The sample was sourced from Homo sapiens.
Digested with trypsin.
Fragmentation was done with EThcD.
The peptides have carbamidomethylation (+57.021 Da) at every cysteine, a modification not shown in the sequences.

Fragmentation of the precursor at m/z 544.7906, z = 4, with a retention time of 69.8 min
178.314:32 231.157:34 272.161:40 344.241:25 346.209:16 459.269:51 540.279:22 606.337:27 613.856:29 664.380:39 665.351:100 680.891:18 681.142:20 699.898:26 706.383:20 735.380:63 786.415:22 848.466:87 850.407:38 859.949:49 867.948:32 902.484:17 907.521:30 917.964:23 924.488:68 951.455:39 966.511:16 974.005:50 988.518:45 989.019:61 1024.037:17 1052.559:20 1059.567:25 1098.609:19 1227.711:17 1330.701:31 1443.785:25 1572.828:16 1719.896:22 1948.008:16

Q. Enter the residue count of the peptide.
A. It has 18 residues.

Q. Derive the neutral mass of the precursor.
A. Computed: 2175.133 Da. Method: (m/z − 1.00728) × 4.

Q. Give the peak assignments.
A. y3 = 346.21, z7 = 848.47, z9 = 1098.61, z10++ = 613.86, z11++ = 664.38, z14++ = 859.95, z16++ = 974.01, c2 = 231.16, c3 = 344.24, c4 = 459.27, c5 = 606.34, c6 = 735.38, c7 = 850.41, c8 = 951.46, c9++ = 540.28, c11++ = 665.35, c13++ = 786.42, c15++ = 924.49, c16++ = 988.52, c17++ = 1024.04, z10+H = 1227.71, z12+H = 1443.79, z13+H = 1572.83, z14+H = 1719.90, z16+H = 1948.01, c16++ isotope = 989.02

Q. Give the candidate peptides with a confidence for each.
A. GRLDFEDTKLHEIYIQAK
Confidence: 99%

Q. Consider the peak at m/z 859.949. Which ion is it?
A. m/z 859.949 is identified as z14++, representing the last 14 residues (FEDTKLHEIYIQAK), charge 2+.

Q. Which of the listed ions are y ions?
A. y3.

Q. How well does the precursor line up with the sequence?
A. Compared with the calculated m/z (544.7904), the error amounts to +0.4 ppm.